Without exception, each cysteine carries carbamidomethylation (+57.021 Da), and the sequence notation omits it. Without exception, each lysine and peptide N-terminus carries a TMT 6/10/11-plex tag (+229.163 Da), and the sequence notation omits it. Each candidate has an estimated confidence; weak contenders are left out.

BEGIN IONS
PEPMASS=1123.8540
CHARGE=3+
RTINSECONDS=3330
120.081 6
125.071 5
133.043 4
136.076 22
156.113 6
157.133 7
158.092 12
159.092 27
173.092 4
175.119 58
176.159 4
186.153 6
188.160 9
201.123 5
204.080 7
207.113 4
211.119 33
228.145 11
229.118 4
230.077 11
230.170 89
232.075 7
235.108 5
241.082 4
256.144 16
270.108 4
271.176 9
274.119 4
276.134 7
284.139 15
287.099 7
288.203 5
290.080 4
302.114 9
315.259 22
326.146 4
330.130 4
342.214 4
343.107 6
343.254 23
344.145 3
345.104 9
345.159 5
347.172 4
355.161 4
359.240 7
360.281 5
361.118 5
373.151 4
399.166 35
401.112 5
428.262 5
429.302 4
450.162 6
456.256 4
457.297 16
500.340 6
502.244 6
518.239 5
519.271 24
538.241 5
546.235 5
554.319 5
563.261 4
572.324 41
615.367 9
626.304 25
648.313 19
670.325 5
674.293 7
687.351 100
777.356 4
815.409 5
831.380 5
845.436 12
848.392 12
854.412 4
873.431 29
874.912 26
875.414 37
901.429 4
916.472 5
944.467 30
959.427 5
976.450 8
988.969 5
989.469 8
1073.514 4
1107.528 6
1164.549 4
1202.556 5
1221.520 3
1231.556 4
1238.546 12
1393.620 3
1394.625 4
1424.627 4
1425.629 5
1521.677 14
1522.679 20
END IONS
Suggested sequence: LNDDWAYGNDLDARPWDFQAEECALR
Confidence in the match: 0.99
Mods: only the fixed ones
Elemental formula: C145[13C]4H214N39[15N]O48S
Theoretical neutral mass: 3368.5359 Da
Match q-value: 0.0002
Residues the ladder does not order: N9-D10, L11-D12, A13-R14, D17-F18
Annotation:
ion	m/z
imm. F	120.08
imm. C(cam)	133.04
imm. Y	136.08
y(1)-17	158.09
imm. W	159.09
y(1)	175.12
internal DL-28	201.12
internal CA-28	204.08
internal AY-28	207.11
internal AR	228.15
internal DL	229.12
internal ND	230.08
cleaved tag	230.17
internal CA	232.08
internal AY	235.11
internal PW-28	256.14
y(2)-17	271.18
internal DW-28	274.12
internal FQ	276.13
internal PW	284.14
internal GND	287.10
y(2)	288.20
internal EC	290.08
internal DW	302.11
a(1)	315.26
internal AEE	330.13
y(3)-17	342.21
internal ECA-18	343.11
b(1)	343.25
internal DLD	344.15
internal NDD	345.10
internal CAL	345.16
internal FQA	347.17
y(3)	359.24
internal ECA	361.12
internal DWA	373.15
internal PWD	399.17
a(2)	429.30
internal YGND	450.16
internal LDAR	456.26
b(2)	457.30
y(4)-17	502.24
y(4)	519.27
internal PWDF	546.24
b(3)-18	554.32
b(3)	572.32
y(5)	648.31
b(4)-17	670.33
internal PWDFQ	674.29
b(4)	687.35
y(6)	777.36
a(5)	845.44
y(7)	848.39
b(5)	873.43
y(14)^2+	874.91
y(14)^2+ iso1	875.41
a(6)	916.47
b(6)	944.47
y(8)-17	959.43
y(8)	976.45
y(16)^2+	988.97
y(16)^2+ iso1	989.47
b(7)	1107.53
b(8)	1164.55
y(10)-17	1221.52
y(10)	1238.55
b(10)	1393.62
b(10) iso1	1394.63
y(11)	1424.63
y(11) iso1	1425.63
y(12)	1521.68
y(12) iso1	1522.68

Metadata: The sample comes from Rattus norvegicus. Sample conditions: material: whole brain. The peptides come from proteins digested with trypsin. Mass spectrometer: Orbitrap Fusion. Fragmentation method: HCD.